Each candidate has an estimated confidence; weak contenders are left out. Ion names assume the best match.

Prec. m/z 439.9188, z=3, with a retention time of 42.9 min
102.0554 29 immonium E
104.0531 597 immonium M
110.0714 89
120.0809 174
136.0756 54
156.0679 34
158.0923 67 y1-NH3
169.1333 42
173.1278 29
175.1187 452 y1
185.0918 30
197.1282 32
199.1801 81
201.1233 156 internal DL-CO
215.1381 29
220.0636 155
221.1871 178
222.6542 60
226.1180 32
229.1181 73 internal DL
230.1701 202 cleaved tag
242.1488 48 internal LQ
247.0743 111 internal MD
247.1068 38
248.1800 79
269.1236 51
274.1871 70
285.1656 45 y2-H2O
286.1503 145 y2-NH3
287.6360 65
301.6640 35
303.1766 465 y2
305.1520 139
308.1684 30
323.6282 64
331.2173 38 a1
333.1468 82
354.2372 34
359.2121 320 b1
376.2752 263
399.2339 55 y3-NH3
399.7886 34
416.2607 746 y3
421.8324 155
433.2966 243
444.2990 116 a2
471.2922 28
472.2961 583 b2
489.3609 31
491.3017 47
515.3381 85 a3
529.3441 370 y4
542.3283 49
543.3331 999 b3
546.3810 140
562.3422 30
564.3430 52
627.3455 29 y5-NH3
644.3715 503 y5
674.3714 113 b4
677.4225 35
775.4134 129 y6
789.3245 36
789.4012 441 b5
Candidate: (tmt)-EIAMDLLQR - very high, 99%
Modifications: a TMT 6/10/11-plex tag on the N-terminus | Calculated monoisotopic mass: 1316.7325 Da | Error: +1.6 ppm | Share of listed intensity explained: 71% | Neutral mass: 1316.735 Da | Residues whose order the peaks leave open: none

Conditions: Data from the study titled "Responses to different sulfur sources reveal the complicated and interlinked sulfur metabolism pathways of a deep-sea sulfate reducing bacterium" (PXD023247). Sample from Oceanidesulfovibrio marinus. Cells lysed by sonication in 8 M urea; reduced, alkylated, trypsin digested; TMT labelled, pooled; high-pH reverse-phase fractionation; nanoLC-MS/MS on Q Exactive Plus, NSI positive mode, data-dependent acquisition. Recorded for this sample: run type: fraction series; strain: CS1; material: cells. Digestion of the proteins employed trypsin. Run on Q Exactive Plus, fragmented with HCD.